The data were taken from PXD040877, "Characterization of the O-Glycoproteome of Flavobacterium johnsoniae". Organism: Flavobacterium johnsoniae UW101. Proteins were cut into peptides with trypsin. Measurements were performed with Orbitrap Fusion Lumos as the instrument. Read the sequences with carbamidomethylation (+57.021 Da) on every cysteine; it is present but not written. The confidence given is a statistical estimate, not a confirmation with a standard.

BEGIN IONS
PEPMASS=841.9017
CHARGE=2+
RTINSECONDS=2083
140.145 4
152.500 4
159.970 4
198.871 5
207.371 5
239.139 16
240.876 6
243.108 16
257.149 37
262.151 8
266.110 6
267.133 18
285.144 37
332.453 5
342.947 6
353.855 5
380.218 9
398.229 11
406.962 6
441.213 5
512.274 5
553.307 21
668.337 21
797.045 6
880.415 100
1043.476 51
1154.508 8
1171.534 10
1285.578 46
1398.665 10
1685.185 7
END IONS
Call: (+42.01)-ELINQYPDDYKSR (confidence 65%); or another sequence or form (confidence 35%)
Neutral mass: 1681.789 Da
Peak assignments: 262.15 [y2] | 553.31 [y4] | 668.34 [y5] | 880.42 [y7] | 1043.48 [y8] | 1171.53 [y9] | 1285.58 [y10] | 1398.67 [y11] | 285.14 [b2] | 398.23 [b3] | 512.27 [b4] | 1154.51 [y9-NH3] | 267.13 [b2-H2O] | 380.22 [b3-H2O] | 257.15 [a2] | 243.11 [NQ internal]